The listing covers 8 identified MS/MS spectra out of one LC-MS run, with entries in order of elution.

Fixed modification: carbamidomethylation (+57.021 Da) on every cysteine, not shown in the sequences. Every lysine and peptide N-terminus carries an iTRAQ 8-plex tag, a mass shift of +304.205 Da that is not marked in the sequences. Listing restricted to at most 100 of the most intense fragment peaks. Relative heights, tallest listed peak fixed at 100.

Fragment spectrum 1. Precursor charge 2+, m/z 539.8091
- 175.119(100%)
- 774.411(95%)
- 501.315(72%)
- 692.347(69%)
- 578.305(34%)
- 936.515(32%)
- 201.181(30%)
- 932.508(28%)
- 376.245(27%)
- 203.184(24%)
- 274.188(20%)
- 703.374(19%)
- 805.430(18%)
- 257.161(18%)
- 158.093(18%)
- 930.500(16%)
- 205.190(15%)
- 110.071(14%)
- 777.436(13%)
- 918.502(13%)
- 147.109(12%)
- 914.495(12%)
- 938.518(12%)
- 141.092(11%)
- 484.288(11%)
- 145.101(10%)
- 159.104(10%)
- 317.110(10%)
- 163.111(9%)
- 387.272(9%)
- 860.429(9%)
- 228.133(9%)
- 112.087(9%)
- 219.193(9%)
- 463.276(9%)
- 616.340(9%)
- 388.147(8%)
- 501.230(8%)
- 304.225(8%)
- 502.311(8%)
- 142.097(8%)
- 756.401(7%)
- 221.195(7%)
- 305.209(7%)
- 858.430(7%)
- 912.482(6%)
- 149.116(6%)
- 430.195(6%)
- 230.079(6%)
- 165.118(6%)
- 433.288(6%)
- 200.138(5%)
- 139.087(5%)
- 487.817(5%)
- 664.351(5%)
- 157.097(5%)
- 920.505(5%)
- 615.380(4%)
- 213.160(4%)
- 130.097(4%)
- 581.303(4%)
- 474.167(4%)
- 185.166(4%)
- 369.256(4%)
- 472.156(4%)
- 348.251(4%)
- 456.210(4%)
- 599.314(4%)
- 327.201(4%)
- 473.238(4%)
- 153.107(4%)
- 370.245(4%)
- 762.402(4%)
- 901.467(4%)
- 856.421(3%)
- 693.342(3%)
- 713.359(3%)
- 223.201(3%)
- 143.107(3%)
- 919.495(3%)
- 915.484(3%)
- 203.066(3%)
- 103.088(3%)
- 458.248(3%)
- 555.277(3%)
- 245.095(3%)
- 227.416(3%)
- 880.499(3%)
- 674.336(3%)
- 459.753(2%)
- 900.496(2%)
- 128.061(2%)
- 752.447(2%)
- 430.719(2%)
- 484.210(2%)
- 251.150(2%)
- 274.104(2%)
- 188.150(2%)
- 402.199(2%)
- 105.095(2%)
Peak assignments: {"112.087": "imm(R-NH3)", "158.093": "y1-NH3", "175.119": "y1", "185.166": "int LV-CO", "200.138": "int NL-CO", "203.066": "int SD", "213.160": "int LV", "228.133": "int NL", "230.079": "int DN", "257.161": "y2-NH3", "274.188": "y2", "305.209": "whole tag", "317.110": "int SDN", "327.201": "int NLV", "348.251": "a1", "370.245": "y3-NH3", "376.245": "b1", "387.272": "y3", "430.195": "int SDNL", "463.276": "b2", "484.288": "y4-NH3", "501.315": "y4", "578.305": "b3", "599.314": "y5-NH3", "616.340": "y5", "664.351": "a4", "674.336": "b4-H2O", "692.347": "b4", "703.374": "y6", "777.436": "a5", "805.430": "b5"}
Hits: {"ASDNLVR": "99%"}
Formula: C38[13C]7H79N14[15N]O15 | Precursor neutral mass: 1077.604 Da

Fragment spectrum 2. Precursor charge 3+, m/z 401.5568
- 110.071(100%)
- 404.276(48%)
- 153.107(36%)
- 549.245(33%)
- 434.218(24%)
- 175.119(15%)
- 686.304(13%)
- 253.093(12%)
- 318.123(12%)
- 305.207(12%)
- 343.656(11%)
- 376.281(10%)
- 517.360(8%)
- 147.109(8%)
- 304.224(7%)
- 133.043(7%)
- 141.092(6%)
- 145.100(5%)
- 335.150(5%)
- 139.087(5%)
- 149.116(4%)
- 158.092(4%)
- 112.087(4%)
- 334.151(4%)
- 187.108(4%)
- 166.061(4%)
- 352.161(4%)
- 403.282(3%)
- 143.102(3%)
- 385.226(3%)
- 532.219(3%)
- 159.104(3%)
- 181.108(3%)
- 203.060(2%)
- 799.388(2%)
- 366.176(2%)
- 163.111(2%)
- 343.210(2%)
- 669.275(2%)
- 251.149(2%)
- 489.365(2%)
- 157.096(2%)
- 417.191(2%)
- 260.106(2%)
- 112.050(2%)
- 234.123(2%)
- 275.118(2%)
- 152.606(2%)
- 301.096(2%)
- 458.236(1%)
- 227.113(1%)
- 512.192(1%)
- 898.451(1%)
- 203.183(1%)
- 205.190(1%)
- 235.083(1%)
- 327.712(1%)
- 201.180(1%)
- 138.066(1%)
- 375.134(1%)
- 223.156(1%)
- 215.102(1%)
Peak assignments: {"110.071": "imm(H)", "112.087": "imm(R-NH3)", "133.043": "imm(C(cam))", "158.092": "y1-NH3", "175.119": "y1", "187.108": "int DV-CO", "215.102": "int DV", "223.156": "int IH-CO", "251.149": "int IH", "253.093": "int HD", "260.106": "int VC", "318.123": "y2-NH3", "327.712": "b3²⁺", "335.150": "y2", "343.656": "y5²⁺", "352.161": "int HDV", "366.176": "int IHD", "375.134": "int DVC", "385.226": "b4²⁺", "417.191": "y3-NH3", "434.218": "y3", "489.365": "a2", "512.192": "int HDVC", "517.360": "b2", "532.219": "y4-NH3", "549.245": "y4", "669.275": "y5-NH3", "686.304": "y5", "799.388": "y6"}
Hits: {"VIHDVCR": "99%"}
Formula: C44[13C]7H87N16[15N]O14S | Precursor neutral mass: 1201.649 Da

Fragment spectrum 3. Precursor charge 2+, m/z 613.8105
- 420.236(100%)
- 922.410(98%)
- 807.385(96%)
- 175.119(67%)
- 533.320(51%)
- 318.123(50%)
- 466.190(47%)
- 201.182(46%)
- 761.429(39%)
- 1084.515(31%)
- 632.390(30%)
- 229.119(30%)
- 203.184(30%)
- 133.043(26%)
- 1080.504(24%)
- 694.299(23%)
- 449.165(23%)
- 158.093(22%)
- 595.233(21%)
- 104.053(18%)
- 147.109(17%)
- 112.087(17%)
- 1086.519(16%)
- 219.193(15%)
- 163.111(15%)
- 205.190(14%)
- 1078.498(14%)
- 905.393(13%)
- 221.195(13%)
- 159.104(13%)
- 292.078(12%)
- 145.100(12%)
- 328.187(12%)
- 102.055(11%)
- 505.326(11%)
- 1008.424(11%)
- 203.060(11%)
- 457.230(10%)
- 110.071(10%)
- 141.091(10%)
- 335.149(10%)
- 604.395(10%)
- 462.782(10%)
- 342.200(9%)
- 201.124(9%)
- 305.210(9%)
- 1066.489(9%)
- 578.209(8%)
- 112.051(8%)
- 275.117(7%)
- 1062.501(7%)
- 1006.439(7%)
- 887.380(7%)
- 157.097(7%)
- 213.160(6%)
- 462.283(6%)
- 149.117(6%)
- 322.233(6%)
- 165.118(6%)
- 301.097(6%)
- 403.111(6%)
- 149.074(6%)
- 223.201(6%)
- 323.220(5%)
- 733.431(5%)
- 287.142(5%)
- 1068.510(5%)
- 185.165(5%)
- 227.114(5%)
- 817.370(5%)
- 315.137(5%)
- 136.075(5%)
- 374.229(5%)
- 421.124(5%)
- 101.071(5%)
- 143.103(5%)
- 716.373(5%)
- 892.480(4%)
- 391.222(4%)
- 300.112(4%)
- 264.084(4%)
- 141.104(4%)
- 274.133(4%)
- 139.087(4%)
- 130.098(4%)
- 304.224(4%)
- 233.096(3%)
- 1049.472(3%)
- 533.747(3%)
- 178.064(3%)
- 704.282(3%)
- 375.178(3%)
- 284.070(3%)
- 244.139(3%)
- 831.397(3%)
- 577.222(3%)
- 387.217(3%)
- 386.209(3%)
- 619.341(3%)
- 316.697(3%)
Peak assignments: {"102.055": "imm(E)", "104.053": "imm(M)", "112.087": "imm(R-NH3)", "133.043": "imm(C(cam))", "158.093": "y1-NH3", "175.119": "y1", "185.165": "int LV-CO", "201.124": "int VE-CO", "213.160": "int LV", "229.119": "int VE", "264.084": "int MC-CO", "292.078": "int MC", "305.210": "whole tag", "318.123": "y2-NH3", "335.149": "y2", "342.200": "int LVE", "403.111": "int EMC-H2O", "420.236": "b1", "421.124": "int EMC", "449.165": "y3-NH3", "466.190": "y3", "505.326": "a2", "533.320": "b2", "577.222": "y4-H2O", "578.209": "y4-NH3", "595.233": "y4", "604.395": "a3", "632.390": "b3", "694.299": "y5", "761.429": "b4", "807.385": "y6", "892.480": "b5"}
Hits: {"DLVEMCR": "99%"}
Formula: C43[13C]7H87N14[15N]O16S2 | Precursor neutral mass: 1225.606 Da

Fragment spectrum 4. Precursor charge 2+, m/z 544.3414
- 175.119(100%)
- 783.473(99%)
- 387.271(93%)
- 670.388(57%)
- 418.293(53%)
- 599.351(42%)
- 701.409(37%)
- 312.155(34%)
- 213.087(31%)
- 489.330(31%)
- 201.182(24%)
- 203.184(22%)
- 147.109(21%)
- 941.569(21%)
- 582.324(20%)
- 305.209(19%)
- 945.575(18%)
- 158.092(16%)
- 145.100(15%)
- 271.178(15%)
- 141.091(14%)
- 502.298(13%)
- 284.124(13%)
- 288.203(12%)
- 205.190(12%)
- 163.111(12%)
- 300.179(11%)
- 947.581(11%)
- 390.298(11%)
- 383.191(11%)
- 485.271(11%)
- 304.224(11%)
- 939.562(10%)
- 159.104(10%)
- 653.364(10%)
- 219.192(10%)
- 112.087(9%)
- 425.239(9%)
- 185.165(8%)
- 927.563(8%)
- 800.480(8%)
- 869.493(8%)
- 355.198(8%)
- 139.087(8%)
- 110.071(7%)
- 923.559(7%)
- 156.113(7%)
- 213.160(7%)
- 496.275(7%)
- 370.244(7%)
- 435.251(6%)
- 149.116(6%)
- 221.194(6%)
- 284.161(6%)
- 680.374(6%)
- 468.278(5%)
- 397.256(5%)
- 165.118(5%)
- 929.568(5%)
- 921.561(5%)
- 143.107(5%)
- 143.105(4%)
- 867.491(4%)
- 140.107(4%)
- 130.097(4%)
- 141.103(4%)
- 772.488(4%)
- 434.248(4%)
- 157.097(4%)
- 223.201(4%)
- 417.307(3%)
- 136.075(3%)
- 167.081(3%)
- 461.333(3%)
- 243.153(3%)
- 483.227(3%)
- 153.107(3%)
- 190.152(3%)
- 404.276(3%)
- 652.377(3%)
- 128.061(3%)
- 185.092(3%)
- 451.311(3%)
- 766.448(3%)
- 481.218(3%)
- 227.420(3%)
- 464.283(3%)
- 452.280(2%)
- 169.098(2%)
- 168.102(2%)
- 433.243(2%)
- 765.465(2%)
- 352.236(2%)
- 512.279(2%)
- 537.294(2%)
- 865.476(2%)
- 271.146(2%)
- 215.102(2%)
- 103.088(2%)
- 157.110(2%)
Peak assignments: {"112.087": "imm(R-NH3)", "141.103": "int AP-CO", "157.110": "y1-H2O", "158.092": "y1-NH3", "169.098": "int AP", "175.119": "y1", "185.092": "int PD-CO", "185.165": "int VL-CO", "213.087": "int PD", "213.160": "int VL", "215.102": "int DV", "271.178": "y2-NH3", "284.124": "int APD", "288.203": "y2", "300.179": "y5²⁺", "312.155": "int PDV", "370.244": "y3-NH3", "383.191": "int APDV", "387.271": "y3", "390.298": "a1", "418.293": "b1", "425.239": "int PDVL", "461.333": "a2", "485.271": "y4-NH3", "489.330": "b2", "502.298": "y4", "582.324": "y5-NH3", "599.351": "y5", "652.377": "y6-H2O", "653.364": "y6-NH3", "670.388": "y6", "701.409": "b4", "772.488": "a5", "800.480": "b5"}
Hits: {"IAPDVLR": "98%"}
Formula: C42[13C]7H86N13[15N]O13 | Precursor neutral mass: 1086.668 Da

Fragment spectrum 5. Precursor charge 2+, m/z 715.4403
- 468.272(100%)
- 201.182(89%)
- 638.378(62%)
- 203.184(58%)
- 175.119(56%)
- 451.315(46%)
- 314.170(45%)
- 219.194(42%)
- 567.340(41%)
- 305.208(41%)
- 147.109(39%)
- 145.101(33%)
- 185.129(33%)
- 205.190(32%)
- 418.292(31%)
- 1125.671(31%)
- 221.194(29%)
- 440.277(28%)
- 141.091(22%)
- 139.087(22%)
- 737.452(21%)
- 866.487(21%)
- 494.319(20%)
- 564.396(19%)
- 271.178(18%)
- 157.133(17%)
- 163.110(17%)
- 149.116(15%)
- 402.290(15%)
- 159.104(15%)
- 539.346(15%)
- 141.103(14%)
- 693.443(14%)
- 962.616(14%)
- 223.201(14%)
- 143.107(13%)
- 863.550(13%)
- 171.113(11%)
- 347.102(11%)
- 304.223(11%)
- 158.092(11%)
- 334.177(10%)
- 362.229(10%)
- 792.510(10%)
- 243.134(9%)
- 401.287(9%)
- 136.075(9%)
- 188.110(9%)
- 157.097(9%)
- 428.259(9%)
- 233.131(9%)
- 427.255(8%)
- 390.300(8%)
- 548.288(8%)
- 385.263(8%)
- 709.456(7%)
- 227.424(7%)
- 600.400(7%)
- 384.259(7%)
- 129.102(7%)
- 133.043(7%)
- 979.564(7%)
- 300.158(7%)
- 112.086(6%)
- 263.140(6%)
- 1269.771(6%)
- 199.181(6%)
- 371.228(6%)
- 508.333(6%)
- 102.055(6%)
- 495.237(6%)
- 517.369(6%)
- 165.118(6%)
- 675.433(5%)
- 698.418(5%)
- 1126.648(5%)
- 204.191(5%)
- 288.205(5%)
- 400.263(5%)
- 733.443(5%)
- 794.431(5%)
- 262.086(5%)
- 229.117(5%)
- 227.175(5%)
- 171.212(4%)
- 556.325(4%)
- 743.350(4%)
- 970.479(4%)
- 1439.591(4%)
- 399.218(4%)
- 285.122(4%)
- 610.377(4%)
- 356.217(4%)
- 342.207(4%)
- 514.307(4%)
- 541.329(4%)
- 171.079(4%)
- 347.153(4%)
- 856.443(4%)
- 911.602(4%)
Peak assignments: {"102.055": "imm(E)", "136.075": "imm(Y)", "305.208": "whole tag", "440.277": "a1", "451.315": "y1", "468.272": "b1", "539.346": "a2", "564.396": "y2", "567.340": "b2", "610.377": "a3", "638.378": "b3", "675.433": "y3-H2O", "693.443": "y3", "709.456": "a4", "737.452": "b4", "792.510": "y4", "863.550": "y5", "866.487": "b5", "962.616": "y6", "979.564": "b6"}
Hits: {"YVAVELK": "99%"}
Formula: C53[13C]14H112N14[15N]2O17 | Precursor neutral mass: 1428.866 Da

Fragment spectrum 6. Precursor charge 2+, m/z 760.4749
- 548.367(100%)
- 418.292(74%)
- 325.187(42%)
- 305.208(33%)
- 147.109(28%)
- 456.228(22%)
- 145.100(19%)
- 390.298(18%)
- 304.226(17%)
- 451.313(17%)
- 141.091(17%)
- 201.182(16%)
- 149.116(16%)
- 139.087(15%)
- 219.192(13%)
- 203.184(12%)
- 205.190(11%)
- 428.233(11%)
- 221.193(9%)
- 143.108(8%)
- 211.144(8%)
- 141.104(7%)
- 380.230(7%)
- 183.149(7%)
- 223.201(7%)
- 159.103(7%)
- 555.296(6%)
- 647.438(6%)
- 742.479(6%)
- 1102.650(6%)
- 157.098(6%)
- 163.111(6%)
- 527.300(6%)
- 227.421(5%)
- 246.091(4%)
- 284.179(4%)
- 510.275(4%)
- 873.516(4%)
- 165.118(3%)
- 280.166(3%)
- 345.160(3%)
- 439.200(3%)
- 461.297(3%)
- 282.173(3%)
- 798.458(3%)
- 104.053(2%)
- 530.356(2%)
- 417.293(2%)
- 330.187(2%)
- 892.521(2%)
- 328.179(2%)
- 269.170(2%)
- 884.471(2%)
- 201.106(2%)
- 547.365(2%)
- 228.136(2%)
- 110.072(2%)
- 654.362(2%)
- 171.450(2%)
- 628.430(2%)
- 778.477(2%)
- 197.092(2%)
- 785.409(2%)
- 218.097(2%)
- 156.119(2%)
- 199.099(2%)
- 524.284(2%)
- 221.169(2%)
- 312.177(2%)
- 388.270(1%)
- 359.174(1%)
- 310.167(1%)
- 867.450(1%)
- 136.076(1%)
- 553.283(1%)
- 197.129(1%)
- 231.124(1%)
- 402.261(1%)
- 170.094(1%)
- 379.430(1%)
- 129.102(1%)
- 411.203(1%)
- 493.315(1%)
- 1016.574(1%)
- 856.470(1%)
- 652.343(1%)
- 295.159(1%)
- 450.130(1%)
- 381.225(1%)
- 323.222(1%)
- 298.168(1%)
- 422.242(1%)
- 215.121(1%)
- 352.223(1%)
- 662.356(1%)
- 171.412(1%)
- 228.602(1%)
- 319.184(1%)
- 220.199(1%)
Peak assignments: {"104.053": "imm(M)", "325.187": "int PLN", "345.160": "int NMV", "359.174": "int LNM", "381.225": "y4-NH3²⁺", "390.298": "a1", "418.292": "b1", "451.313": "y1", "456.228": "int PLNM", "530.356": "y2-H2O", "548.367": "y2", "555.296": "int PLNMV", "628.430": "b3", "647.438": "y3", "652.343": "int PLNMVP", "742.479": "b4", "778.477": "y4", "856.470": "b5-NH3", "873.516": "b5", "892.521": "y5", "1102.650": "y7"}
Hits: {"IPLNMVPK": "98%"}
Formula: C56[13C]14H122N16[15N]2O16S | Precursor neutral mass: 1518.935 Da

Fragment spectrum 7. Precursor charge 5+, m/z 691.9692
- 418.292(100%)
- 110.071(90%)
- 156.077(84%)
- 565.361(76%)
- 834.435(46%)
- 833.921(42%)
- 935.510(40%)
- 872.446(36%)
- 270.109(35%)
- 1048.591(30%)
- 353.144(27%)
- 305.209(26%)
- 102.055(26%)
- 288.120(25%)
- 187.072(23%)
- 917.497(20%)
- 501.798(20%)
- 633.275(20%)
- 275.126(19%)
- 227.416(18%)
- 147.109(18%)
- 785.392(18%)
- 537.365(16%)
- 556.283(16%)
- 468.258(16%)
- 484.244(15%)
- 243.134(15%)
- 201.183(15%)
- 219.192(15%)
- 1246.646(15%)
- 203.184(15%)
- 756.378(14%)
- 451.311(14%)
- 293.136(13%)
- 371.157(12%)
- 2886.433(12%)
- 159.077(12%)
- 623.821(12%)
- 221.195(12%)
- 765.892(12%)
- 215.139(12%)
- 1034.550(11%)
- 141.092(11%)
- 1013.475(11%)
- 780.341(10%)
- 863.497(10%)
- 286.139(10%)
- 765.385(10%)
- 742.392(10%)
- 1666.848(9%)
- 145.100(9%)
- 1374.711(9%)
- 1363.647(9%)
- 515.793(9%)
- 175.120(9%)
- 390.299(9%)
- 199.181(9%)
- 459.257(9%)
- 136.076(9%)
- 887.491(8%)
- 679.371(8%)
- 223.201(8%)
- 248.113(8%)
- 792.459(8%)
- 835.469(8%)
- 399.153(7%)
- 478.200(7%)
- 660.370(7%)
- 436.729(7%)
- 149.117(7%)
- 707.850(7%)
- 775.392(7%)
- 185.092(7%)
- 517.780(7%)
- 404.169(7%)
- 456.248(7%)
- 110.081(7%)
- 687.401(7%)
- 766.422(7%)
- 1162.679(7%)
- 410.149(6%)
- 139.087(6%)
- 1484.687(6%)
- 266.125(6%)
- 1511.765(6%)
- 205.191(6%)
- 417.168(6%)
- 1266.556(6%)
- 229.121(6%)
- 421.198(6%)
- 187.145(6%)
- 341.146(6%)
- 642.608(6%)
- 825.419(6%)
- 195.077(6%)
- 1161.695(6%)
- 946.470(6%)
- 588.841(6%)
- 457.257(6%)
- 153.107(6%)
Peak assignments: {"102.055": "imm(E)", "110.071": "imm(H)", "156.077": "y1", "270.109": "int PGD", "275.126": "y2-H2O", "286.139": "int GEV", "288.120": "int ETG", "293.136": "y2", "341.146": "int PDQ", "371.157": "int PGDT", "390.299": "a1", "404.169": "y3-NH3", "418.292": "b1", "421.198": "y3", "484.244": "int PGDTI", "537.365": "a2", "556.283": "y11³⁺", "565.361": "b2", "633.275": "y5", "780.341": "y6", "785.392": "y10²⁺", "825.419": "y11-NH3²⁺", "833.921": "y11²⁺", "887.491": "int PPMKE", "917.497": "b6-H2O", "935.510": "b6", "1048.591": "b7", "1161.695": "b8", "1666.848": "y11"}
Hits: {"IFPGDTILETGEVIPPMKEFPDQHH": "99%"}
Formula: C144[13C]14H243N37[15N]2O45S | Precursor neutral mass: 3454.810 Da

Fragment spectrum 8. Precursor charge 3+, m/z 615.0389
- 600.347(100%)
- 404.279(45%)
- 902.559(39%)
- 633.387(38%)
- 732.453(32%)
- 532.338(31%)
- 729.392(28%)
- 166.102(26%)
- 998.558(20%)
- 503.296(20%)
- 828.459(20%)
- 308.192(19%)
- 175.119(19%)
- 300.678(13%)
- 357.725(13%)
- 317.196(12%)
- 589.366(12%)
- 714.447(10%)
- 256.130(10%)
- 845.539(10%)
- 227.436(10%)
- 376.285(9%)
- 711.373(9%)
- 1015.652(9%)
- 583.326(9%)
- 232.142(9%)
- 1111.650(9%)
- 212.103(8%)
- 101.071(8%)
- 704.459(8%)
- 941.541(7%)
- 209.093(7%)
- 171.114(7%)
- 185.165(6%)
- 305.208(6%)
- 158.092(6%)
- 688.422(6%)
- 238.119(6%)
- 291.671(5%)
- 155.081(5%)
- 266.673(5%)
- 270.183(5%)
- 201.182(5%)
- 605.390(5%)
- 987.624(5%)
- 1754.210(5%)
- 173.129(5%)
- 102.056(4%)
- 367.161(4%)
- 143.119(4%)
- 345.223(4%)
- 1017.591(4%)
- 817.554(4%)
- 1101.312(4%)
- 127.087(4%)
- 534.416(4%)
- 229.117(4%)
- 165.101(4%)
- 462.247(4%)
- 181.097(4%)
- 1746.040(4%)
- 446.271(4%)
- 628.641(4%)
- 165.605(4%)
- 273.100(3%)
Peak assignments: {"101.071": "imm(Q)", "102.056": "imm(E)", "127.087": "int PG-CO", "143.119": "int LG-CO", "155.081": "int PG", "158.092": "y1-NH3", "171.114": "int LG", "175.119": "y1", "229.117": "int VE", "232.142": "y2", "238.119": "int PGT-H2O", "256.130": "int PGT", "270.183": "int VLG", "291.671": "y6-H2O²⁺", "300.678": "y6²⁺", "345.223": "y3", "376.285": "a1", "404.279": "b1", "446.271": "y4", "503.296": "y5", "532.338": "b2", "583.326": "y6-NH3", "600.347": "y6", "605.390": "a3", "633.387": "b3", "704.459": "a4", "711.373": "y7-H2O", "714.447": "b4-H2O", "729.392": "y7", "732.453": "b4", "828.459": "y8", "845.539": "b5", "902.559": "b6", "941.541": "y9", "998.558": "y10", "1015.652": "b7", "1111.650": "y11"}
Hits: {"VQTVLGLVEPGTLGR": "90%"}
Formula: C75[13C]7H143N22[15N]O24 | Precursor neutral mass: 1842.095 Da

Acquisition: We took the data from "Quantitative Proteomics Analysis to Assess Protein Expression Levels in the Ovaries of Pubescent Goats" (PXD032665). Organism of origin: Capra hircus. Sample conditions: strain: Anhui white goat; material: ovary; itraq mix: prepubertal and pubertal ovaries. Enzyme: trypsin. The instrument used was Q Exactive HF.